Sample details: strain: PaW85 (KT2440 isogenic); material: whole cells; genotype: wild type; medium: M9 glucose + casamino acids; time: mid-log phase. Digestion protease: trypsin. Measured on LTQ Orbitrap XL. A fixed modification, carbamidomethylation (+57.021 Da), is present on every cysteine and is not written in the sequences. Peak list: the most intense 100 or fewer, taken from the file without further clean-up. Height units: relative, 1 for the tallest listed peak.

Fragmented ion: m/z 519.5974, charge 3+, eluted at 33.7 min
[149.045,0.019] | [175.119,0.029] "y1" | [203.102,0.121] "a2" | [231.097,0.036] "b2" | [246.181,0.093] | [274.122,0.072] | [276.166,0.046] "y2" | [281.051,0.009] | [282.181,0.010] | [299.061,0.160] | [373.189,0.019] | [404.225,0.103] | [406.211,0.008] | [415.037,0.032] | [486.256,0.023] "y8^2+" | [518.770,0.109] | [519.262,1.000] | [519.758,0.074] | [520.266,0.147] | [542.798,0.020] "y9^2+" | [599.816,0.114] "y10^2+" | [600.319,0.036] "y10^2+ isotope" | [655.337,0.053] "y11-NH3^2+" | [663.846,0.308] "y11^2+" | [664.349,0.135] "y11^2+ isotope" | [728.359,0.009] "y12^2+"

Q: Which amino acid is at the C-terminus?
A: R, arginine.

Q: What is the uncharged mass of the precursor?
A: 1555.770 Da = 3 × (m/z − 1.00728).

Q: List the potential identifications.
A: TEQNIRPQGQETR [99%]